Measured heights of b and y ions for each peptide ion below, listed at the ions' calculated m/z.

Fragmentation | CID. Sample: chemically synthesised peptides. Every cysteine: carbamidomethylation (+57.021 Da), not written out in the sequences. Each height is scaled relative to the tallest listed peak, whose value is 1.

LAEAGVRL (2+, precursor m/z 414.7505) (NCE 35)
132.102	0.02 [y1+]
185.128	0.50 [b2+]
288.203	0.19 [y2+]
314.171	0.30 [b3+]
322.690	0.11 [y6++]
349.203	0.24 [b7++]
358.208	0.04 [y7++]
385.208	0.28 [b4+]
387.271	0.09 [y3+]
442.230	0.04 [b5+]
444.293	0.56 [y4+]
515.330	0.49 [y5+]
541.298	0.06 [b6+]
644.373	1.00 [y6+]
697.399	0.06 [b7+]
715.410	0.13 [y7+]

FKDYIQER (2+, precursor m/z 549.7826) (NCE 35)
175.119	0.04 [y1+]
276.171	0.19 [b2+]
277.634	0.03 [b4++]
304.162	0.03 [y2+]
391.198	0.12 [b3+]
432.220	0.14 [y3+]
476.248	0.26 [y7++]
545.304	0.03 [y4+]
554.261	0.01 [b4+]
667.345	0.05 [b5+]
708.367	0.30 [y5+]
795.404	0.01 [b6+]
823.394	1.00 [y6+]
924.446	0.03 [b7+]

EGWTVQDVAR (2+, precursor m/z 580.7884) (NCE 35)
175.119	0.04 [y1+]
187.071	0.03 [b2+]
246.156	0.16 [y2+]
345.224	0.10 [y3+]
373.151	0.07 [b3+]
394.717	0.03 [y7++]
460.251	0.33 [y4+]
474.198	0.05 [b4+]
487.756	0.21 [y8++]
573.267	0.05 [b5+]
588.310	1.00 [y5+]
687.378	0.34 [y6+]
701.325	0.04 [b6+]
788.426	0.40 [y7+]
816.352	0.02 [b7+]
915.421	0.03 [b8+]
974.505	0.04 [y8+]
986.458	0.03 [b9+]

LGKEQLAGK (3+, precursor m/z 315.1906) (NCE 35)
147.113	0.01 [y1+]
204.134	0.02 [y2+]
275.171	0.06 [y3+]
278.658	0.01 [b5++]
299.208	0.04 [b3+]
335.200	0.02 [b6++]
387.229	0.06 [y7++]
388.255	0.02 [y4+]
415.740	1.00 [y8++]